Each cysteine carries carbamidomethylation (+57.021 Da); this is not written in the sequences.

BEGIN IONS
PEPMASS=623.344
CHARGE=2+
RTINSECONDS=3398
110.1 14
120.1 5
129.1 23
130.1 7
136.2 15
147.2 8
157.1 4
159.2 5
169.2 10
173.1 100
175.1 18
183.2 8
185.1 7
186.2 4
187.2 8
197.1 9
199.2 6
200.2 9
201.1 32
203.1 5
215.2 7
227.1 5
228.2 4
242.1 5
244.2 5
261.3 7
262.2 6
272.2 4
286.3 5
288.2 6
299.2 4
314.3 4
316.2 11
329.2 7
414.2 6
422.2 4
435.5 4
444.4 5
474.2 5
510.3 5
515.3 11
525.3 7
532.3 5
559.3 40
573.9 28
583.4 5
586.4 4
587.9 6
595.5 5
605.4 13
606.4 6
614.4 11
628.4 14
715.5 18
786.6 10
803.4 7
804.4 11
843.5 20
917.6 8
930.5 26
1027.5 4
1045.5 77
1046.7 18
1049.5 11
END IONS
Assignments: y1 +R (175.1); y4 +NII (515.3); y5 +I (628.4); y6 +S (715.5); y7 +A (786.6); y8 +G (843.5); y9 +S (930.5); y10 +D (1045.5); b2 +TV (201.1); b3 +D (316.2); y1-H2O (157.1); y10-H2O (1027.5); b2-H2O (183.2); a2 (173.1); parent-H2O^2+ (614.4); y10 M+1 (1046.7)
Suggested sequence: TVDSGASINIIR (99%)
Explained intensity: 49%; Cleavages seen: 8 of 11; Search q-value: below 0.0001; From protein: Uncharacterized protein (SPN3US_0170, G5DER3); Organism: Salmonella phage; Residues the ladder does not order: T1-V2, N9-I11

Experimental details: The sample comes from Salmonella phage SPN3US. Recorded for this sample: material: cells; medium: M9CA medium with glucose. The proteins underwent trypsin digestion. The peptides were measured on Orbitrap Fusion Lumos. Expect fragment mass errors of up to 0.5 m/z.